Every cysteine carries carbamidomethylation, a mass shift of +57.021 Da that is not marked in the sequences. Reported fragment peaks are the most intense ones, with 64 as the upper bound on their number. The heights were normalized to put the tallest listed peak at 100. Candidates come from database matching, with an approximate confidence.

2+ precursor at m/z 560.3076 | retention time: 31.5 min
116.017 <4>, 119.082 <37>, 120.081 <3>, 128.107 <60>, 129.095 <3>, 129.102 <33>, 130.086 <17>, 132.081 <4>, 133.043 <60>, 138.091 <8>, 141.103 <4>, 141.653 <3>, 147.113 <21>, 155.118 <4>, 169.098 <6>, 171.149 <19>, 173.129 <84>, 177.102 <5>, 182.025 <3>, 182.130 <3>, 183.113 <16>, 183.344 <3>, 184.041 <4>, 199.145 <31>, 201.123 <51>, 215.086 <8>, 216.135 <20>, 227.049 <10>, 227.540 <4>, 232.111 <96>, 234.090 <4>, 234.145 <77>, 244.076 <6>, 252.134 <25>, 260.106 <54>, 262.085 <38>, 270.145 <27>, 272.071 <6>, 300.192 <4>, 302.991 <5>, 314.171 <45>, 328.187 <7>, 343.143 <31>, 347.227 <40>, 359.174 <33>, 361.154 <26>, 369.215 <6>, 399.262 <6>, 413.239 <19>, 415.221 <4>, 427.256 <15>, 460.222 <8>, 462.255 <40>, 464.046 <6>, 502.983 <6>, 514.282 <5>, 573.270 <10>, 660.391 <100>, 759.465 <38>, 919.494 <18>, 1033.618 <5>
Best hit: VTCVVVDISK
Probability correct: 99%
Molecular formula: C48H86N12O16S | Calculated monoisotopic mass: 1118.6005 Da | Backbone bonds with an ion: 7 of 9 | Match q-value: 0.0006 | Neutral mass: 1118.601 Da | Order not fixed by the main ion series: V1-T2
What each peak is:
116.017 <4> (none), 119.082 <37> (none), 120.081 <3> (none), 128.107 <60> (none), 129.095 <3> (none), 129.102 <33> (y(1)-H2O), 130.086 <17> (y(1)-NH3), 132.081 <4> (none), 133.043 <60> (immonium C(cam)), 138.091 <8> (none), 141.103 <4> (none), 141.653 <3> (none), 147.113 <21> (y(1)), 155.118 <4> (none), 169.098 <6> (none), 171.149 <19> (int VV-CO), 173.129 <84> (a(2)), 177.102 <5> (none), 182.025 <3> (none), 182.130 <3> (none), 183.113 <16> (b(2)-H2O), 183.344 <3> (none), 184.041 <4> (none), 199.145 <31> (int VV), 201.123 <51> (b(2)), 215.086 <8> (none), 216.135 <20> (y(2)-H2O), 227.049 <10> (none), 227.540 <4> (none), 232.111 <96> (int CV-CO), 234.090 <4> (int TC-CO), 234.145 <77> (y(2)), 244.076 <6> (int TC-H2O), 252.134 <25> (none), 260.106 <54> (int CV), 262.085 <38> (int TC), 270.145 <27> (none), 272.071 <6> (none), 300.192 <4> (none), 302.991 <5> (none), 314.171 <45> (int VVD), 328.187 <7> (int VDI), 343.143 <31> (b(3)-H2O), 347.227 <40> (y(3)), 359.174 <33> (int CVV), 361.154 <26> (b(3)), 369.215 <6> (none), 399.262 <6> (none), 413.239 <19> (int VVVD), 415.221 <4> (int VDIS), 427.256 <15> (int VVDI), 460.222 <8> (b(4)), 462.255 <40> (y(4)), 464.046 <6> (none), 502.983 <6> (none), 514.282 <5> (none), 573.270 <10> (none), 660.391 <100> (y(6)), 759.465 <38> (y(7)), 919.494 <18> (y(8)), 1033.618 <5> (none)

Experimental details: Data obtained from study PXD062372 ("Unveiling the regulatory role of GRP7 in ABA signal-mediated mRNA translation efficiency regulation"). Organism(s): Arabidopsis thaliana. Sample details: material: seedlings, 3 days old; strain: Col-0; genotype: wild type (no FLAG tag); extract: anti-FLAG immunoprecipitate; method: in-gel digest, nanoLC-MS/MS Q Exactive. The protein sample was treated with trypsin for digestion. The fragmentation method was HCD.